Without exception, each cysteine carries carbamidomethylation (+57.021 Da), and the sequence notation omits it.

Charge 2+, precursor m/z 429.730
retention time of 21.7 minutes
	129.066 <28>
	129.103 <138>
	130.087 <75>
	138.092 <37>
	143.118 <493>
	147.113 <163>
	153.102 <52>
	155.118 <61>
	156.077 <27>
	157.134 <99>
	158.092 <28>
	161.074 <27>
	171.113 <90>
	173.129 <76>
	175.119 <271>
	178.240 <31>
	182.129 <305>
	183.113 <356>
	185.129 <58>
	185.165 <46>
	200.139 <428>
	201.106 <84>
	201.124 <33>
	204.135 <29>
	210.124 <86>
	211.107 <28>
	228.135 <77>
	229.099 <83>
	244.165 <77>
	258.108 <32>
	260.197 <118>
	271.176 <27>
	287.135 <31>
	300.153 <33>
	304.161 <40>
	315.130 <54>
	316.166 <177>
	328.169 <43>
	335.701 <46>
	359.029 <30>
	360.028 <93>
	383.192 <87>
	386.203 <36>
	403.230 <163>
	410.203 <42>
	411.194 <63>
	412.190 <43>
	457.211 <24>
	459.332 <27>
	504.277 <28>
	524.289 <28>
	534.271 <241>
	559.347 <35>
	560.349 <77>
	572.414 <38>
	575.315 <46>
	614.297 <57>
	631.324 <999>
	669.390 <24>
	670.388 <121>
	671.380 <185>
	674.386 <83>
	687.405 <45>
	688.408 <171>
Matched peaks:
158.092,y1-NH3
175.119,y1
200.139,a2
210.124,b2-H2O
211.107,b2-NH3
228.135,b2
287.135,y2-NH3
304.161,y2
316.166,y5 2+
328.169,int. VPM
386.203,y3-NH3
403.230,y3
457.211,int. PMVE
534.271,y4
614.297,y5-NH3
631.324,y5
Top hit: QVPMVER 99%
Formula: C36H63N11O11S
Bond coverage: 5 of 6
Measured neutral mass: 857.445 Da

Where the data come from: Biological source: Moorella thermoacetica ATCC 39073. Sample details: strain: ATCC 39073. Digestion enzyme: trypsin. Precursors were fragmented using HCD; instrument: Orbitrap Fusion Lumos.